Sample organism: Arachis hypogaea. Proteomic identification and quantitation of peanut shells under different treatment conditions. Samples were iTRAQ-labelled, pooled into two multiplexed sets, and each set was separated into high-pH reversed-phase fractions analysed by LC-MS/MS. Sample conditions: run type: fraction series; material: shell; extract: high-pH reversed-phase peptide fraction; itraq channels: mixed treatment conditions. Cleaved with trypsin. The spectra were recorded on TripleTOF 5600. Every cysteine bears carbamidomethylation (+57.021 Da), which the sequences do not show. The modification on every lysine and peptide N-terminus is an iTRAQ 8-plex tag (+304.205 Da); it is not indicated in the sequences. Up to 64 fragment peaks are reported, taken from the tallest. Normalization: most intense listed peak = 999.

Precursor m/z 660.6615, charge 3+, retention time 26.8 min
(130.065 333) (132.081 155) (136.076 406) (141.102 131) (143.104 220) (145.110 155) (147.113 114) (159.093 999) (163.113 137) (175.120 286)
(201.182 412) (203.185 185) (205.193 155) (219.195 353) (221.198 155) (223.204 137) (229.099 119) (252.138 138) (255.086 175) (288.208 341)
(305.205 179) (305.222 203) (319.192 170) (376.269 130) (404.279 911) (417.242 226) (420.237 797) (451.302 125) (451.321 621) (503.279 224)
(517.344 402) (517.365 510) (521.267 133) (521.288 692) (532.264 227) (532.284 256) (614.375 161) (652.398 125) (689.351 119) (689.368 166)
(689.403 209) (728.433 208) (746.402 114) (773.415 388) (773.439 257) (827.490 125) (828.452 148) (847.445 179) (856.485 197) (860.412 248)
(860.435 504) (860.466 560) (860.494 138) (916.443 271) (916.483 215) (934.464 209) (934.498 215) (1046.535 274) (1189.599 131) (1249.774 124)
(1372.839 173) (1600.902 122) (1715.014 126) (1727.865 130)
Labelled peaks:
175.120,y1 +R
288.208,y2 +L
417.242,y3 +E
532.264,y4 +D
773.415,y6 +IQ
860.435,y7 +S
1046.535,y8 +W
420.237,b1 +D
521.288,b2 +T
689.368,b4 +PA
847.445,b6 +TG
934.464,b7 +S
503.279,b2-H2O
916.483,b7-H2O
1189.599,b9-H2O
159.093,immonium W
Candidate peptides:
* DTPATGSWSIQDELR - 98%
Modified residues: only the fixed ones
Calculated monoisotopic mass: 1978.9903 Da
Precursor mass error: -13.9 ppm
Backbone bonds with an ion: 11 of 14
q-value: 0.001
Neutral mass: 1978.963 Da
Residues the ladder does not order: P3-A4, T5-G6, I10-Q11